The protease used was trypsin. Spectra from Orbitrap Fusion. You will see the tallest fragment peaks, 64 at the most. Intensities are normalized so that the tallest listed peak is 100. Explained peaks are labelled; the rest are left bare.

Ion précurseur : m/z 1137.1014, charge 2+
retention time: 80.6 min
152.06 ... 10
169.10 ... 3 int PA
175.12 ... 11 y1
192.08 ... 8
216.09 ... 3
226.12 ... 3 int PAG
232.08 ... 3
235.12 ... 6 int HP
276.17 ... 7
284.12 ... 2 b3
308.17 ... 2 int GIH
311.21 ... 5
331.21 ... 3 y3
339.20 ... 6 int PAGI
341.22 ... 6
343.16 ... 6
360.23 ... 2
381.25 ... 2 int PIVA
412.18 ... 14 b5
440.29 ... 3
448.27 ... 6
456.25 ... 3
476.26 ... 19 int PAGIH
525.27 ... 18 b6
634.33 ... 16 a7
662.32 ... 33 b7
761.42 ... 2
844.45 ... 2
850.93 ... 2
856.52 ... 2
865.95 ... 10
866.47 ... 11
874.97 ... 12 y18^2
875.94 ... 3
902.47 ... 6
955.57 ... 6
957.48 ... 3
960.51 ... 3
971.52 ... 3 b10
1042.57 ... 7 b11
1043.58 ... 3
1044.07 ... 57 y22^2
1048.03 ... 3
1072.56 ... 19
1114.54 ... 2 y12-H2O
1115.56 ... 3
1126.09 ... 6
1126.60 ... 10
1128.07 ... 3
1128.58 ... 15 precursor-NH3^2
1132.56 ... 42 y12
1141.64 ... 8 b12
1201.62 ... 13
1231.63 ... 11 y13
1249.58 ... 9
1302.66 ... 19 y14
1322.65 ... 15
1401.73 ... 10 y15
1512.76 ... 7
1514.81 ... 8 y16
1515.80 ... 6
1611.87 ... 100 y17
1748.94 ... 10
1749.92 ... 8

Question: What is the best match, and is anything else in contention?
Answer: ADPAGIHPIVAVPTTAGTGSEVGR
How sure: almost certain

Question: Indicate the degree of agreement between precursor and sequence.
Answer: Using the theoretical m/z of 1137.0979, one obtains an error of +3.1 ppm.

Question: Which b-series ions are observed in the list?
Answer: b3, b5, b6, b7, b10, b11 and b12.